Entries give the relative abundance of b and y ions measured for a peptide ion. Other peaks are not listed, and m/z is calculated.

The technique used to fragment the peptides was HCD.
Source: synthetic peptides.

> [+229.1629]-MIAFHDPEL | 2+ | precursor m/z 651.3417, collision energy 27
261.145 40 y2
358.197 999 y3
361.211 30 b1
415.233 100 b5(2+)
472.747 849 b6(2+)
474.295 50 b2
521.273 120 b7(2+)
545.332 110 b3
585.794 519 b8(2+)
610.283 40 y5
692.400 240 b4
829.459 180 b5
944.486 729 b6

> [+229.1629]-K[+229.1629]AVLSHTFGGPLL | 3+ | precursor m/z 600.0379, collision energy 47
132.102 30 y1
245.186 40 y2
294.218 70 b1(2+)
329.736 220 b2(2+)
342.239 20 y3
379.270 599 b3(2+)
399.260 90 y4
435.812 609 b4(2+)
479.328 999 b5(2+)
547.858 140 b6(2+)
587.428 120 b1
598.382 30 b7(2+)
658.465 110 b2
700.427 10 b9(2+)
757.534 130 b3
870.618 90 b4
957.650 90 b5

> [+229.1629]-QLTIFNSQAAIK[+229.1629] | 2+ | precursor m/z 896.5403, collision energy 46
358.229 999 b1
376.276 400 y1
471.313 480 b2
489.360 160 y2
560.397 120 y3
572.361 629 b3
631.434 80 y4
685.445 210 b4
759.493 20 y5
832.513 90 b5
846.525 30 y6
946.556 60 b6
960.568 10 y7
1033.588 30 b7
1107.636 10 y8
1161.646 20 b8

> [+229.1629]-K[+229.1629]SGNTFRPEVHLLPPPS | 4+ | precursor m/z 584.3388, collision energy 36
203.103 130 y2
300.155 270 y3
397.208 290 y4
492.617 50 b9(3+)
525.640 100 b10(3+)
571.326 999 b11(3+)
609.021 360 b12(3+)
625.375 10 b7(2+)
646.716 120 b13(3+)
738.422 40 b9(2+)
787.956 40 b10(2+)
856.486 90 b11(2+)

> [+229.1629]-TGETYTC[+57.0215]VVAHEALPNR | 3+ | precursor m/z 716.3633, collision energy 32
175.119 200 y1
331.218 40 b1
386.215 509 y3
418.722 719 y7(2+)
454.241 370 y8(2+)
499.299 190 y4
503.775 160 y9(2+)
517.282 160 b3
553.309 60 y10(2+)
570.336 749 y5
618.330 490 b4
633.325 50 y11(2+)
683.848 50 y12(2+)
699.378 999 y6
724.856 220 b11(2+)
781.393 400 b5
789.377 330 b12(2+)
824.896 280 b13(2+)
836.437 909 y7
881.438 170 b14(2+)
882.441 320 b6
907.474 859 y8
1006.543 490 y9
1042.471 400 b7
1105.611 120 y10
1141.540 270 b8
1240.608 150 b9
1265.642 60 y11
1311.645 180 b10